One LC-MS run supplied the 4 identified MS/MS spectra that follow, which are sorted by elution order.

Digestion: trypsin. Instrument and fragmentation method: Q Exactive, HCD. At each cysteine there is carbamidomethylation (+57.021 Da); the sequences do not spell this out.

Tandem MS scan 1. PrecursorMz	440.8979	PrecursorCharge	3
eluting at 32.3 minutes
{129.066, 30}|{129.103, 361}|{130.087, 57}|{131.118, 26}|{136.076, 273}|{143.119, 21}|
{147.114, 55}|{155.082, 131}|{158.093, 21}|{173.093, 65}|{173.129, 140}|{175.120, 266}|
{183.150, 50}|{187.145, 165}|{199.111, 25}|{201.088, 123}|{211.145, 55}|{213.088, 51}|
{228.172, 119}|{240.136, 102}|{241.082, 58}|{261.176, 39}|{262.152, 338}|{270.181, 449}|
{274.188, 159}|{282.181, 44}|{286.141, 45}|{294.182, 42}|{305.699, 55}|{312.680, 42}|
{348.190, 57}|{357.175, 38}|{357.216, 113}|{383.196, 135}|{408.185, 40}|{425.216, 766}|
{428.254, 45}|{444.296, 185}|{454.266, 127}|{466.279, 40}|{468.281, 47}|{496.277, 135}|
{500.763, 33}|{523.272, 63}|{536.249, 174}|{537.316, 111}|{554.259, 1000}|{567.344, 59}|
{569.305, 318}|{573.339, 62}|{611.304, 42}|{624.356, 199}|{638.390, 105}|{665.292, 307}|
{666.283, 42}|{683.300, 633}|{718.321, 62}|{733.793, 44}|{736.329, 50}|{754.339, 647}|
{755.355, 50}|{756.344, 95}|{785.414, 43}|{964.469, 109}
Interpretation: VKEPIAEEYSR (0.99)
Annotation: 136.08 = immonium Y, 158.09 = y1-NH3, 173.09 = internal AE-CO, 175.12 = y1, 201.09 = internal AE, 211.15 = b2-NH3, 228.17 = b2, 262.15 = y2, 282.18 = internal PIA, 357.22 = b3, 408.19 = y3-NH3, 425.22 = y3, 454.27 = b4, 468.28 = internal KEPI, 536.25 = y4-H2O, 554.26 = y4, 638.39 = b6, 665.29 = y5-H2O, 683.30 = y5, 736.33 = y6-H2O, 754.34 = y6, 964.47 = y8

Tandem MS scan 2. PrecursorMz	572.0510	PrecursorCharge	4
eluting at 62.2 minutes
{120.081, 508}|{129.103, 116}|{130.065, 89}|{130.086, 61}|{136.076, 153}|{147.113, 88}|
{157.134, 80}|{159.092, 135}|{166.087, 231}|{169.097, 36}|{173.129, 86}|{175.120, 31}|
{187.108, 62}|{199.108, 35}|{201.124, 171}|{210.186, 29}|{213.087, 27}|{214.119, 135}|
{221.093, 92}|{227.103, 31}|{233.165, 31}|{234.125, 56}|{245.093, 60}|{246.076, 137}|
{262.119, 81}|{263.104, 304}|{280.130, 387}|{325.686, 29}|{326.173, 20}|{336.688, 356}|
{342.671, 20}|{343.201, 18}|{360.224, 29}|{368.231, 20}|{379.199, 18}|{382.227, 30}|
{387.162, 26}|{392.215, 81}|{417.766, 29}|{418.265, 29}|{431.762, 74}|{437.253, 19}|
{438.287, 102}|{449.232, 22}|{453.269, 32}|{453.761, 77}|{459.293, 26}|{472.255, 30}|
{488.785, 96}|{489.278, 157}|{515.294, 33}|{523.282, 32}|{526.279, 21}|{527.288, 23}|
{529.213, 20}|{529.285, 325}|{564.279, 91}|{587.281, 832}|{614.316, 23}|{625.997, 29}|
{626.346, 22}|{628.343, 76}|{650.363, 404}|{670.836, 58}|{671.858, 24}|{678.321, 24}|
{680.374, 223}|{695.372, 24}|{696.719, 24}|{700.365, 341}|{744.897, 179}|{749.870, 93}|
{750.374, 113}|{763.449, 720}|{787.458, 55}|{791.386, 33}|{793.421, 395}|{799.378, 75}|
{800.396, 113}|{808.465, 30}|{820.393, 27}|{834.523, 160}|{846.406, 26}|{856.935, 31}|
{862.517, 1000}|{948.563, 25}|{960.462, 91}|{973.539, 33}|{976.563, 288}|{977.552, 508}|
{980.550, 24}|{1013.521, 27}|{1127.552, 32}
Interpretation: SLRDDIPEFRPGDTLNVNVK (0.99)
Annotation: 120.08 = immonium F, 129.10 = y1-H2O, 130.09 = y1-NH3, 147.11 = y1, 173.13 = a2, 201.12 = b2, 326.17 = internal DIP, 343.20 = y3-NH3, 360.22 = y3, 387.16 = internal RDD, 459.29 = y4, 472.26 = b4, 529.29 = y14³⁺, 587.28 = b5, 671.86 = y12-NH3²⁺, 680.37 = y12²⁺, 700.37 = b6, 744.90 = y13²⁺, 749.87 = b13²⁺, 750.37 = b13²⁺ 13C, 791.39 = b14-H2O²⁺, 793.42 = y14²⁺, 800.40 = b14²⁺, 856.94 = b15²⁺

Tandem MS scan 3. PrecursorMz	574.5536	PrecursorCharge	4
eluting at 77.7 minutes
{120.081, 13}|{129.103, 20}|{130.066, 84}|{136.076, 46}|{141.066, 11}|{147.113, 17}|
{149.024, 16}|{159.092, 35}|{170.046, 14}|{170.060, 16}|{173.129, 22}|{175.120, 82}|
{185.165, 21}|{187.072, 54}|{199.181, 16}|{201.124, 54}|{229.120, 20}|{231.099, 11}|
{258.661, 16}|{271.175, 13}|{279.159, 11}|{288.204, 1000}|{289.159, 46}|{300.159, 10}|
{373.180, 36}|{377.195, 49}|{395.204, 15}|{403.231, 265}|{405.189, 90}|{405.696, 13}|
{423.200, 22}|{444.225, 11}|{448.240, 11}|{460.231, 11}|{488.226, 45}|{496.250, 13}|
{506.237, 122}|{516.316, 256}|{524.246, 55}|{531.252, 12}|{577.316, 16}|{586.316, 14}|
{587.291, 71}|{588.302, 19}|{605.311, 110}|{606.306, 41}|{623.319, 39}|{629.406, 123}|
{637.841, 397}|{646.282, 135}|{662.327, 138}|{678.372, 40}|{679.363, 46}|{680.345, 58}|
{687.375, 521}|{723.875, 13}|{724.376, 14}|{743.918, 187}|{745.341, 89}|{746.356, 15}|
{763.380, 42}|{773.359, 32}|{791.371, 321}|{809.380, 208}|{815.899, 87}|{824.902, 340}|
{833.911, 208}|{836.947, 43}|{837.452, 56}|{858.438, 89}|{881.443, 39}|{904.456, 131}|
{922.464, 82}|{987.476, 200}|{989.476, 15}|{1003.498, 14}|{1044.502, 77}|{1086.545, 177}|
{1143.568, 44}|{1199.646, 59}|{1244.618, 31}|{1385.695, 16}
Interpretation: EGVHTVGELVGRTESDLLDIR (0.99)
Annotation: 173.13 = internal TV-CO, 175.12 = y1, 187.07 = b2, 201.12 = internal TV, 229.12 = internal DL, 231.10 = internal TE, 258.66 = y4²⁺, 271.18 = y2-NH3, 288.20 = y2, 300.16 = internal GEL, 395.20 = a4, 403.23 = y3, 423.20 = b4, 496.25 = a5, 506.24 = b5-H2O, 516.32 = y4, 524.25 = b5, 605.31 = b6-H2O, 623.32 = b6, 629.41 = y5, 637.84 = y11²⁺, 662.33 = b7-H2O, 678.37 = y12-H2O²⁺, 680.35 = b7, 687.38 = y12²⁺, 723.88 = b14-H2O²⁺, 724.38 = b14-H2O²⁺ 13C, 743.92 = y13²⁺, 791.37 = b8-H2O, 809.38 = b8, 824.90 = b16-H2O²⁺, 833.91 = b16²⁺, 836.95 = y15²⁺, 837.45 = y15²⁺ 13C, 881.44 = b17-H2O²⁺, 904.46 = b9-H2O, 922.46 = b9, 1199.65 = y10-H2O

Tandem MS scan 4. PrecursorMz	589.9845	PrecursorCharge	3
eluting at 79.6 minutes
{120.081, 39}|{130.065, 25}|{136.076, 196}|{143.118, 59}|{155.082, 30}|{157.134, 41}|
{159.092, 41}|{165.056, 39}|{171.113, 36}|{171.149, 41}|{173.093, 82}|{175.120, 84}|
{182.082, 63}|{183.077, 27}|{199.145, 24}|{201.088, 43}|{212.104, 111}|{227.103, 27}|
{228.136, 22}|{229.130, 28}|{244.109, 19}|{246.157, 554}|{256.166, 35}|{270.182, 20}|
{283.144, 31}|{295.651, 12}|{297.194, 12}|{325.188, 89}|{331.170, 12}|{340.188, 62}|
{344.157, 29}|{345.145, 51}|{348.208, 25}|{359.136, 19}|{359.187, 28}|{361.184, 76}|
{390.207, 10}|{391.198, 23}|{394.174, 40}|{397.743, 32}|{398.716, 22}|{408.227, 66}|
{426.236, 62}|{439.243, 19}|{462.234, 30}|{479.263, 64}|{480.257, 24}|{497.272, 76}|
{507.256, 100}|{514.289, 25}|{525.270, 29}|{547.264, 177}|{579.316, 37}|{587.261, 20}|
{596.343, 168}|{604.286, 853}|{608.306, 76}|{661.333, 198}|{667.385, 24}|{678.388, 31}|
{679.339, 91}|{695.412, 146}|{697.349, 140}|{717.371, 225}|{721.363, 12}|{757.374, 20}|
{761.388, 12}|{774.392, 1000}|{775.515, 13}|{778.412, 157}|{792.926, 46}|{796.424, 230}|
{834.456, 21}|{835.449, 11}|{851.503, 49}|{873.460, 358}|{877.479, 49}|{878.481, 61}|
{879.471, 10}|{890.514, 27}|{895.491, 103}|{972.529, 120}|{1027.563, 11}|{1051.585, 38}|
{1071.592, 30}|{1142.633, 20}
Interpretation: EAPNLTAVVVGLGWDAR (0.99)
Annotation: 143.12 = internal AV-CO, 159.09 = immonium W, 171.11 = internal AV, 171.15 = internal VV-CO, 173.09 = a2, 175.12 = y1, 183.08 = b2-H2O, 199.15 = internal VV, 201.09 = b2, 212.10 = internal PN, 228.14 = internal NL, 229.13 = y2-NH3, 244.11 = internal GW, 246.16 = y2, 256.17 = internal VVG, 270.18 = internal AVV, 325.19 = internal PNL, 344.16 = y3-NH3, 359.14 = internal GWD, 359.19 = y6²⁺, 361.18 = y3, 394.17 = b4-H2O, 426.24 = internal PNLT, 497.27 = a5, 507.26 = b5-H2O, 525.27 = b5, 547.26 = y4, 587.26 = y5-NH3, 596.34 = internal PNLTAV, 604.29 = y5, 608.31 = b6-H2O, 679.34 = b7-H2O, 697.35 = b7, 717.37 = y6, 774.39 = y7, 778.41 = b8-H2O, 796.42 = b8, 873.46 = y8, 877.48 = b9-H2O, 895.49 = b9, 972.53 = y9, 1051.59 = b11, 1071.59 = y10, 1142.63 = y11